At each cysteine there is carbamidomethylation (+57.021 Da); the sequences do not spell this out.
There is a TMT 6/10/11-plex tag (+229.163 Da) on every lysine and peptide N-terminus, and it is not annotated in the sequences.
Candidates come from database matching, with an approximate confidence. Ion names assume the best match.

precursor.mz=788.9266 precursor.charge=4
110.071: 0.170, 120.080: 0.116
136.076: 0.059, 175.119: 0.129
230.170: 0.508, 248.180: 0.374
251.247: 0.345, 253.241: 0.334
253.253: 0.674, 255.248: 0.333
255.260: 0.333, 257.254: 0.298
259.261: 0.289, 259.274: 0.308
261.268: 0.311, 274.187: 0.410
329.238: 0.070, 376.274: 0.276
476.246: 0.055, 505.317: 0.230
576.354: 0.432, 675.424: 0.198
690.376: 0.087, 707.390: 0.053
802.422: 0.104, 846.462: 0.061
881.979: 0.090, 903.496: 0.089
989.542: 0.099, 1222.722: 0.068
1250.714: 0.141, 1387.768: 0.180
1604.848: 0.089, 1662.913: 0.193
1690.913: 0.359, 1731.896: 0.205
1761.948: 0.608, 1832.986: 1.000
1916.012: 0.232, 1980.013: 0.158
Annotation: y1+ +K at 376.27, y2+ +E at 505.32, y3+ +A at 576.35, y4+ +V at 675.42, y7+ +AQD at 989.54, b1+ +V at 329.24, b11+ at 1690.91, b12+ +A at 1761.95, b13+ +A at 1832.99, b14+ +M(+15.99) at 1980.01, b9-NH3++ at 707.39, b14-CH4SO+ at 1916.01, a11+ at 1662.91, Y immonium at 136.08, whole tag at 230.17
Hits:
- VKADRDEASPYAAM(+15.99)LAAQDVAEK | 90%
Mass error: -0.6 ppm
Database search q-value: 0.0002
From protein: Small subunit ribosomal protein S14e (MGAL_10B035440, A0A8B6EGQ2)
Neutral mass: 3151.677 Da

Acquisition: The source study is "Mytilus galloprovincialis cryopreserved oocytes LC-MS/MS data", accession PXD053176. Material from Mytilus galloprovincialis was analysed. Sample details: material: oocytes; multiplexed conditions: seawater control, DMSO 1.5 M, ethylene glycol 1.5 M, each cryoprotectant with flash freezing or monitored slow freezing; fraction: 5. The digestion used trypsin. Analysis was carried out on LTQ Orbitrap Elite.